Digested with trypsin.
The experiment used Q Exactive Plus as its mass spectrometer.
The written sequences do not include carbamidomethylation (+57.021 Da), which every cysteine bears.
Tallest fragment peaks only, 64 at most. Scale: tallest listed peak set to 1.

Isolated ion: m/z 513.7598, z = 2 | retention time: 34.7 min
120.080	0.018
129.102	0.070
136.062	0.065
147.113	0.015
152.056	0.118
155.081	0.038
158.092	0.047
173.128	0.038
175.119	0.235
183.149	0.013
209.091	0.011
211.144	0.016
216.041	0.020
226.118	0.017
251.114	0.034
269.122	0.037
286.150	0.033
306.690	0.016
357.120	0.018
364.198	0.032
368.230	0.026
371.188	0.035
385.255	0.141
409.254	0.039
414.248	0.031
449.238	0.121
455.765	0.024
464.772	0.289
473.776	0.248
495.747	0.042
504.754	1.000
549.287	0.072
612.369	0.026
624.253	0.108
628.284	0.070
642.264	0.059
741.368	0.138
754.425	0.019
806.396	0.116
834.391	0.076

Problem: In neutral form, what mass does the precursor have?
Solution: Subtract 1.00728 from the m/z and multiply the result by 2: 1025.505 Da.

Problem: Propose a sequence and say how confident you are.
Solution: ERLY(+79.97)PLR
Certainty: 99%

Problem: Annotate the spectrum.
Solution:
mz,ion
504.754,prec-H2O^2+
464.772,prec-H3PO4^2+
175.119,y1
385.255,y3
741.368,y5
449.238,y6^2+
624.253,b4-H2O
834.391,b6-H2O
628.284,y4
642.264,b4
158.092,y1-NH3
269.122,b2-NH3
371.188,y5^2+
286.150,b2
368.230,y3-NH3
216.041,immonium Y(ph)
357.120,int LY(+79.97)
211.144,int PL
183.149,int PL-CO

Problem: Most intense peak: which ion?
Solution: m/z 504.754, ion prec-H2O^2+, the whole peptide after loss of water.

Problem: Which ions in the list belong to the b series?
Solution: b2 and b4.